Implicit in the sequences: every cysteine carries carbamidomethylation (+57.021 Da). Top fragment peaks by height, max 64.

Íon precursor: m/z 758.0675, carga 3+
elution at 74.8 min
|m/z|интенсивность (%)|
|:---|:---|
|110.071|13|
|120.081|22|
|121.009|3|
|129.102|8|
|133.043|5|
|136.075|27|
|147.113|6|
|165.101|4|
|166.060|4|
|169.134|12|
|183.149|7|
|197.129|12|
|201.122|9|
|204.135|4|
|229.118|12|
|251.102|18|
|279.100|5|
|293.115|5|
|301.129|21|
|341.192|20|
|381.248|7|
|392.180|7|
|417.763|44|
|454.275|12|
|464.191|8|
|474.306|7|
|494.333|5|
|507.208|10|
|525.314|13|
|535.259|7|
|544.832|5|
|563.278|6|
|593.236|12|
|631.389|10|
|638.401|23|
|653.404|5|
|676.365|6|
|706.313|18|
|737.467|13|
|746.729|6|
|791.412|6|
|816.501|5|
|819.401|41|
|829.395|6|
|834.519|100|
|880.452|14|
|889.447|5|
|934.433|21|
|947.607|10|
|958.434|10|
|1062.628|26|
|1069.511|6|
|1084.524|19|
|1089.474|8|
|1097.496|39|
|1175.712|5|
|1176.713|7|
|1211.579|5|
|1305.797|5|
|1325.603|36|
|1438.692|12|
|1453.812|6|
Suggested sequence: YHYELLN[Deamidated]YIDLPVLAIHGK
Certainty: 90%
Not ruled out: none
Modified residues: deamidation on N7
Chemical formula: C109H162N24O29
Calculated monoisotopic mass: 2271.1940 Da
Precursor mass error: -5.8 ppm
Explained intensity: 81%
Backbone bonds with an ion: 17 of 18
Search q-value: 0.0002
Protein: ATP-dependent RNA helicase DDX18 (DDX18, Q9NVP1)
Location: 440-458
Precursor neutral mass: 2271.181 Da
Order taken from the database: Y1-H2
Marked peaks: 110.07 [H immonium], 129.10 [y1-H2O+], 136.08 [Y immonium], 147.11 [y1+], 169.13 [int(PV-CO)], 197.13 [int(PV)], 201.12 [int(LN[Deamidated]-CO)], 204.14 [y2+], 229.12 [int(LN[Deamidated])], 251.10 [int(N[Deamidated]Y-CO)], 279.10 [int(N[Deamidated]Y)], 293.12 [int(YE)], 301.13 [b2+], 341.19 [y3+], 381.25 [int(PVLA)], 392.18 [int(LN[Deamidated]Y)], 417.76 [y8++], 454.28 [y4+], 464.19 [b3+], 474.31 [y9++], 494.33 [int(PVLAI)], 507.21 [int(N[Deamidated]YID)], 525.31 [y5+], 593.24 [b4+], 631.39 [int(PVLAIH)], 638.40 [y6+], 706.31 [b5+], 737.47 [y7+], 791.41 [a6+], 819.40 [b6+], 834.52 [y8+], 934.43 [b7+], 947.61 [y9+], 1062.63 [y10+], 1097.50 [b8+], 1175.71 [y11+], 1176.71 [y11+ M+1], 1325.60 [b10+], 1438.69 [b11+], 1453.81 [y13+]

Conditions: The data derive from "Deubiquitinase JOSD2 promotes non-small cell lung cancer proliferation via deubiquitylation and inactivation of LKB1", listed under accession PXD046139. Organism(s): Homo sapiens. Recorded for this sample: material: cell lysate affinity pull-down. Protease for the digest: trypsin. Data were collected with HCD fragmentation on Q Exactive Plus.